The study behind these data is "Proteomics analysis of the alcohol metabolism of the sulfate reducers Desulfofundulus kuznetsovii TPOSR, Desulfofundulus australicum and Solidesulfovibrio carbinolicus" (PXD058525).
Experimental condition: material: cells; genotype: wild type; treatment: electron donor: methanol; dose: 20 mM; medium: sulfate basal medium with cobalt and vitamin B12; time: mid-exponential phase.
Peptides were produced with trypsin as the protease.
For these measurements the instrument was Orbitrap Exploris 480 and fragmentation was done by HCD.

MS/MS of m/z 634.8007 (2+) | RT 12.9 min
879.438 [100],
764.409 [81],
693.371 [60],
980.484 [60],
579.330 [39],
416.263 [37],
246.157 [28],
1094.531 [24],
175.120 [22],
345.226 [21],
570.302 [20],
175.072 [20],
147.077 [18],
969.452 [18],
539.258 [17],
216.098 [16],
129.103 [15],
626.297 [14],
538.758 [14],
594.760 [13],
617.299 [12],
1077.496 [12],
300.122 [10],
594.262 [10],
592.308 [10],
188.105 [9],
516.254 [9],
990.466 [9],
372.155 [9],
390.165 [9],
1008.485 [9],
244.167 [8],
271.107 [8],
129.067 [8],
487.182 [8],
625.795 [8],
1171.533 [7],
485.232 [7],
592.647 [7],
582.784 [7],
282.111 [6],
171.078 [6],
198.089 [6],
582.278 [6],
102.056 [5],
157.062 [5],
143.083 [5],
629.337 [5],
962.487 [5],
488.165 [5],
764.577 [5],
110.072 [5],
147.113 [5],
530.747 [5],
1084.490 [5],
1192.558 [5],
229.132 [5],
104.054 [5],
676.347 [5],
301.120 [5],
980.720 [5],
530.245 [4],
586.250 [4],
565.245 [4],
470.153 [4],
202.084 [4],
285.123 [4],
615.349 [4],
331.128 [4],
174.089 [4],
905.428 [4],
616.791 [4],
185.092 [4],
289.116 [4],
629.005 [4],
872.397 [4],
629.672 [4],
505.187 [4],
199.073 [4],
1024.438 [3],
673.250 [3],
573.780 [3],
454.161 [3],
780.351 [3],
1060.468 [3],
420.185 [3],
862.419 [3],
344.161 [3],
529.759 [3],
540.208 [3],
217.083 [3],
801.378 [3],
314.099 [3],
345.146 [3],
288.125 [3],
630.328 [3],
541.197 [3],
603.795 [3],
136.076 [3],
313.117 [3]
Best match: SSNTDANYAVAR - confident, 99%
PTMs: none | Molecular formula: C51H81N17O21 | Precursor error: +6.0 ppm | Share of listed intensity explained: 66% | Protein: Histidine kinase (C3Y92_00765, A0A4P6HFX8) | Protein positions: 2-13 | Observed mass: 1267.587 Da
Fragment assignments:
879.438 → y8
764.409 → y7
693.371 → y6
980.484 → y9
579.330 → y5
416.263 → y4
246.157 → y2
1094.531 → y10
175.120 → y1
345.226 → y3
175.072 → b2
147.077 → a2
539.258 → y10-NH3++
216.098 → int(NT)
538.758 → y10-H2O++
1077.496 → y10-NH3
188.105 → int(NT-CO)
372.155 → b4-H2O
390.165 → b4
271.107 → b3-H2O
487.182 → b5-H2O
625.795 → prec-H2O++
582.784 → y11-H2O++ 13C
198.089 → int(NT-H2O)
582.278 → y11-H2O++
157.062 → b2-H2O
488.165 → b5-NH3
229.132 → y2-NH3
676.347 → y6-NH3
202.084 → int(SN)
331.128 → int(NTD)
174.089 → int(SN-CO)
289.116 → b3
505.187 → b5
199.073 → int(TD-H2O)
673.250 → b7-NH3
217.083 → int(TD)
136.076 → imm. Y
313.117 → int(NTD-H2O)